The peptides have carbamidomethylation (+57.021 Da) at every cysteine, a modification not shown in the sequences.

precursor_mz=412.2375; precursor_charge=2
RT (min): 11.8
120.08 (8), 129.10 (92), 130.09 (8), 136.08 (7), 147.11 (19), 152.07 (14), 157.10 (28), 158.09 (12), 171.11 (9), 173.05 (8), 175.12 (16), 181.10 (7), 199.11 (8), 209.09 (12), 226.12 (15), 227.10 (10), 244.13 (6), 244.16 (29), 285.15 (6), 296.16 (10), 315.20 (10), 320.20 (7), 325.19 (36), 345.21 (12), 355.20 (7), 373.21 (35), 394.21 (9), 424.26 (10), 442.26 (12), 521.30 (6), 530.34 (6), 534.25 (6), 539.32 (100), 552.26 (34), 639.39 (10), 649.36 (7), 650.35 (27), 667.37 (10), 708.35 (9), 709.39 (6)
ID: GVQPPTPK (prob. 99%)
Modified residues: none
Mass error: +0.6 ppm
Matched intensity: 66%
Cleavages seen: 6 of 7
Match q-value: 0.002
Neutral mass: 822.460 Da
Order taken from the database: G1-V2
Ions assigned:
- y1 +K, 147.11
- y2 +P, 244.16
- y3 +T, 345.21
- y4 +P, 442.26
- y5 +P, 539.32
- y6 +Q, 667.37
- b2 +GV, 157.10
- b3 +Q, 285.15
- y1-NH3, 130.09
- y4-H2O, 424.26
- y5-H2O, 521.30
- y6-H2O, 649.36
- y6-NH3, 650.35
- y6-H2O(2+), 325.19
- a2, 129.10
- int(PT-CO), 171.11
- int(PT-H2O), 181.10
- int(PT), 199.11
- int(QP), 226.12
- int(PPT), 296.16

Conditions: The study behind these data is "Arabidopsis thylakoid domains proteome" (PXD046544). The sample was prepared from Arabidopsis thaliana. The sample: strain: Col-0; genotype: wild type; material: thylakoid grana fraction. Cleaved with trypsin. Fragmentation was carried out by HCD, with Q Exactive as the instrument.